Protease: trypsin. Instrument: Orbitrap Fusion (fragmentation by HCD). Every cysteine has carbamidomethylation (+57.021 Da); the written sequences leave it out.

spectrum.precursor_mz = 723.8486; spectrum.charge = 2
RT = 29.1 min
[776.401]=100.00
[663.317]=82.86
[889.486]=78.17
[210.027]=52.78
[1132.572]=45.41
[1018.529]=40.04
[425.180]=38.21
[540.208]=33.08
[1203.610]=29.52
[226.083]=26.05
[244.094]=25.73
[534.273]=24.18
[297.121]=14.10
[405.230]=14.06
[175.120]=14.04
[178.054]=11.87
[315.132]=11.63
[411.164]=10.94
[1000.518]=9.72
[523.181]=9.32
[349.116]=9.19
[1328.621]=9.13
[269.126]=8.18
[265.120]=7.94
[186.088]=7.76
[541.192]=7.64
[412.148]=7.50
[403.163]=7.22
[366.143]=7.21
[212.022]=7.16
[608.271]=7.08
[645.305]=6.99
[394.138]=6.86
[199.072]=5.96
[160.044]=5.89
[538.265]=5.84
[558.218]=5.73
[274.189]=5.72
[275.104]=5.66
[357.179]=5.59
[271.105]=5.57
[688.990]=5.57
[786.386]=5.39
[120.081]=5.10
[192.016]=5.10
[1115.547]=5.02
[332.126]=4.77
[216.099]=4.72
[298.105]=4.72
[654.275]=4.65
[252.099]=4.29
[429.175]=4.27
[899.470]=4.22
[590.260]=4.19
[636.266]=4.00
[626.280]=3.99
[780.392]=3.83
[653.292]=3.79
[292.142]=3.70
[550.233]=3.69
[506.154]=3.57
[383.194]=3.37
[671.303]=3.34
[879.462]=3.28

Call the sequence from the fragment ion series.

Precursor record: m/z 723.8486 | charge 2+ | neutral mass 1445.683 Da.

y ions: C-terminus first, starting mass water plus a proton (19.018):
y1 175.120: +156.102 = R
y2 274.189: +99.069 = V
y3 405.230: +131.041 = M
y4 534.273: +129.043 = E
y5 663.317: +129.044 = E
y6 776.401: +113.084 = L/I
y7 889.486: +113.085 = L/I
y8 1018.529: +129.043 = E
y9 1132.572: +114.043 = N
y10 1203.610: +71.038 = A
End of the y ladder to MH+: 243.08 = a gap that could be D + Q, or E + N

The b series is read from the N-terminus and starts from a proton (1.007):
b2 244.094: +243.087 = a gap that could be D + Q, or E + N, or G + W
b3 315.132: +71.038 = A
b4 429.175: +114.043 = N
b5 558.218: +129.043 = E
b6 671.303: +113.085 = L/I

Combined: <gap 243.087>ANELLEEMVR. These steps give only the mass of each gap. L is written for L/I.

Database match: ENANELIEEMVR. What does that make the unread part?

The gap of 243.087 is EN, calculated 243.086.
The whole peptide comes to 1445.682 Da, against 1445.683 measured.

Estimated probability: 99%
What each peak is: y6 776.401, y5 663.317, y7 889.486, y9 1132.572, y8 1018.529, b5-H2O 540.208, y10 1203.610, b2-H2O 226.083, b2 244.094, y4 534.273, b3-H2O 297.121, y3 405.230, y1 175.120, b3 315.132, b4-H2O 411.164, y8-H2O 1000.518, NA internal 186.088, b5-NH3 541.192, b4-NH3 412.148, y5-H2O 645.305, b5 558.218, y2 274.189, NEL internal 357.179, y9-NH3 1115.547, a2 216.099, b3-NH3 298.105, b6-NH3 654.275, b4 429.175, b6-H2O 653.292, b6 671.303